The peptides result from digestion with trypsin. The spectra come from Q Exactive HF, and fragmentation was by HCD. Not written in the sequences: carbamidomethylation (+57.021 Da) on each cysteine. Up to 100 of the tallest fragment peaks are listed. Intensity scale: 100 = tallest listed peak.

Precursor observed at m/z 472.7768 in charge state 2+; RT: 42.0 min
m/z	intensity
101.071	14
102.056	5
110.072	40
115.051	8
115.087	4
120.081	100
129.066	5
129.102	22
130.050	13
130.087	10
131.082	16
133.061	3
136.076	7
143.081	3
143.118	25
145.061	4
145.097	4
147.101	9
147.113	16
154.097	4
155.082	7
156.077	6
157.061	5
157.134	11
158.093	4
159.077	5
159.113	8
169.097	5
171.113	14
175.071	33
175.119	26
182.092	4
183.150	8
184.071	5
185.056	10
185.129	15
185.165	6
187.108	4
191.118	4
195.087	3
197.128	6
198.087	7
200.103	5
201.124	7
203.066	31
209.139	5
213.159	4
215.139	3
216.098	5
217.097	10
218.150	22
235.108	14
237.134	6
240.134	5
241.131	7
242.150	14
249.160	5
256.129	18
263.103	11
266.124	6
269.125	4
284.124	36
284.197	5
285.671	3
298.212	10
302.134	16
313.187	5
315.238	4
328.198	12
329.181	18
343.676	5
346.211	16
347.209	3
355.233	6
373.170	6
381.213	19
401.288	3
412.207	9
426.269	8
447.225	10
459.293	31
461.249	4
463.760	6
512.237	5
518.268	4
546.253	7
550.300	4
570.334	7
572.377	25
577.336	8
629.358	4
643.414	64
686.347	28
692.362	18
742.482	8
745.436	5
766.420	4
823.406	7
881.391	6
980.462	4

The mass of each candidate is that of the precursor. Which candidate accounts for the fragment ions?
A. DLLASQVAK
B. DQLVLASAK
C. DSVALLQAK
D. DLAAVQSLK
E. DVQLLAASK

C = DSVALLQAK.

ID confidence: 99%
Explained peaks: 147.113 is y1, 218.150 is y2, 346.211 is y3, 459.293 is y4, 572.377 is y5, 643.414 is y6, 742.482 is y7, 203.066 is b2, 302.134 is b3, 373.170 is b4, 129.102 is y1-H2O, 130.087 is y1-NH3, 201.124 is y2-NH3, 328.198 is y3-H2O, 329.181 is y3-NH3, 185.056 is b2-H2O, 284.124 is b3-H2O, 175.071 is a2, 284.197 is internal VAL, 298.212 is internal ALL, 313.187 is internal LQA, 355.233 is internal LLQ, 426.269 is internal ALLQ, 101.071 is immonium Q